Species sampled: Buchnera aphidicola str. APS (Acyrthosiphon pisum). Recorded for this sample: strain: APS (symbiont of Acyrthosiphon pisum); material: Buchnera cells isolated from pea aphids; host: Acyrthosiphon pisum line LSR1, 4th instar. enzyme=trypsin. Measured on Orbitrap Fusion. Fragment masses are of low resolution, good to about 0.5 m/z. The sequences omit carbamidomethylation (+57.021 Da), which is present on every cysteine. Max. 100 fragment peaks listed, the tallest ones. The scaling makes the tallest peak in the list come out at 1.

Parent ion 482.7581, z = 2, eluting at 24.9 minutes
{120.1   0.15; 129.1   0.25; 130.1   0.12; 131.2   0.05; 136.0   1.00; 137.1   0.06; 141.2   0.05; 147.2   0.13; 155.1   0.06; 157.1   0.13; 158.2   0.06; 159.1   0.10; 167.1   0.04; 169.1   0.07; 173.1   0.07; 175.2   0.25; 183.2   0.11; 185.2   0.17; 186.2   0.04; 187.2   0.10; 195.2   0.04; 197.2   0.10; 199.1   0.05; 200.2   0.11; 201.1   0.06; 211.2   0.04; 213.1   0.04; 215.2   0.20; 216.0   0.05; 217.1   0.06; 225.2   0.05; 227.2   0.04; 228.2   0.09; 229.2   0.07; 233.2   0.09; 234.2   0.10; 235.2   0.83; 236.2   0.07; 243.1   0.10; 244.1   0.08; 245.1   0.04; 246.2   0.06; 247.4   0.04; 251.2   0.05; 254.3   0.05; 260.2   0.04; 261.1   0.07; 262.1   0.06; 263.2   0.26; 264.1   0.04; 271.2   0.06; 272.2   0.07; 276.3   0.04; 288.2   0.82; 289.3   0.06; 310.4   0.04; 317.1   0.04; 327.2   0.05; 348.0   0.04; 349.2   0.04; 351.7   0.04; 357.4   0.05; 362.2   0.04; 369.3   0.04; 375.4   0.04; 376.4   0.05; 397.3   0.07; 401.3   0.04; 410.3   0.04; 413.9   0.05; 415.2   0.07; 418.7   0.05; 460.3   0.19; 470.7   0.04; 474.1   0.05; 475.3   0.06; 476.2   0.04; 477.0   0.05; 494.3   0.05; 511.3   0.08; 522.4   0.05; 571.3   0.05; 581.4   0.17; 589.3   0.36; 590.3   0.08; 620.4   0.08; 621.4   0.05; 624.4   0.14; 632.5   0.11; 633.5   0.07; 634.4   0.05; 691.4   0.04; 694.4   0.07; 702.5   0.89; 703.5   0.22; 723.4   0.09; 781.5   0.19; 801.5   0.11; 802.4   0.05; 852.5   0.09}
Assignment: YVIEGDLR
Confidence: 99%
Modifications: none; Chemical formula: C43H69N11O14; Precursor error: -0.9 ppm; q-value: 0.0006; Measured neutral mass: 963.502 Da; Order taken from the database: G5-D6
Matched peaks: y1-H2O at 157.1; y1 at 175.2; a2 at 235.2; b2 at 263.2; y2-NH3 at 271.2; y2 at 288.2; y4 at 460.3; y5-H2O at 571.3; y5 at 589.3; y5 M+1 at 590.3; y6 at 702.5; y6 M+1 at 703.5; y7 at 801.5; y7 M+1 at 802.4